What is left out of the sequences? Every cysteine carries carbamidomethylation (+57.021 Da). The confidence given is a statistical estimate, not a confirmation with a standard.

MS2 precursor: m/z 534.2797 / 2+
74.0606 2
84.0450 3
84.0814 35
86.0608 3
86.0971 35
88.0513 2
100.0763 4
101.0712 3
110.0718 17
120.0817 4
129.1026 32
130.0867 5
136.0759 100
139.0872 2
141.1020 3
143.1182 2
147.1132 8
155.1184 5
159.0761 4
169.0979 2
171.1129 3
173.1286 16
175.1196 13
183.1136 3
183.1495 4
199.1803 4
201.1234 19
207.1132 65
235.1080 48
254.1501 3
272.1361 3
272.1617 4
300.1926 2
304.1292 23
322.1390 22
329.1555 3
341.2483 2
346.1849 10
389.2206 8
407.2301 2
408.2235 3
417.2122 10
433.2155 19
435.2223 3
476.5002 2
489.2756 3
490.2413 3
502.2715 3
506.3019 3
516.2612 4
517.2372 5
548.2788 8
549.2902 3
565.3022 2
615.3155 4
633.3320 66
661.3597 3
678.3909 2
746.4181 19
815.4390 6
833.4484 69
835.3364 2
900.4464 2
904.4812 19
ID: YASLVTSGNR (0.99)
Formula: C45H74N14O16
Calculated monoisotopic mass: 1066.5407 Da
Explained intensity: 76%
Protein: Dihydroxy-acid dehydratase (ilvD, B0MCE3)
Position in protein: 537-546
Residues the ladder does not order: V5-T6, G8-N9
What each peak is: 74.0606 -> T immonium, 86.0971 -> L/I immonium, 136.0759 -> Y immonium, 159.0761 -> internal AS, 173.1286 -> internal SL-CO, 175.1196 -> y_1, 183.1136 -> internal SL-H2O, 201.1234 -> internal SL, 207.1132 -> a_2, 235.1080 -> b_2, 254.1501 -> internal ASL-H2O, 272.1361 -> y_2-NH3, 272.1617 -> internal ASL, 300.1926 -> internal SLV, 304.1292 -> b_3-H2O, 322.1390 -> b_3, 329.1555 -> y_3-NH3, 346.1849 -> y_3, 407.2301 -> a_4, 408.2235 -> y_8-H2O 2+, 417.2122 -> b_4-H2O, 433.2155 -> y_4, 435.2223 -> b_4, 516.2612 -> y_5-H2O, 517.2372 -> y_5-NH3, 615.3155 -> y_6-H2O, 633.3320 -> y_6, 746.4181 -> y_7, 815.4390 -> y_8-H2O, 833.4484 -> y_8, 904.4812 -> y_9

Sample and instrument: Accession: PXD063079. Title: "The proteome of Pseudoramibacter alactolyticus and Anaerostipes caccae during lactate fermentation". Species in the dataset: Anaerostipes caccae and Pseudoramibacter alactolyticus. The sample: material: cells; time: mid-exponential phase. Digest: trypsin. Which instrument and fragmentation? Q Exactive and HCD.